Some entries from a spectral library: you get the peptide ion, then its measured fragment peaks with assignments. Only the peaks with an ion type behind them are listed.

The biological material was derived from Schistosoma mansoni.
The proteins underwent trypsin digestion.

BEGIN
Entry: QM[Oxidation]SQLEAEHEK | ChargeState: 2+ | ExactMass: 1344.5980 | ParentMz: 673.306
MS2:
101.07(298) a1
101.11(76) imm K
110.07(1000) imm H
129.10(791) y1-H2O
130.09(211) y1-NH3
147.11(327) y1
216.10(246) internal SQ
239.11(61) internal EH-CO
249.10(84) internal EH-H2O
258.15(233) y2-H2O
259.07(514) b2-NH3
267.11(291) internal EH
276.10(59) b2
276.16(61) y2
299.13(52) b3-CH4SO
345.12(79) b3-H2O
346.11(76) b3-NH3
363.13(68) b3
396.15(65) internal EHE
413.21(410) y3
467.19(132) internal EAEH
474.17(71) b4-NH3
542.26(70) y4
613.29(307) y5
724.32(107) y6-H2O
742.33(207) y6
855.42(144) y7
966.44(113) y8-NH3
1070.50(114) y9
END
Probability: 99%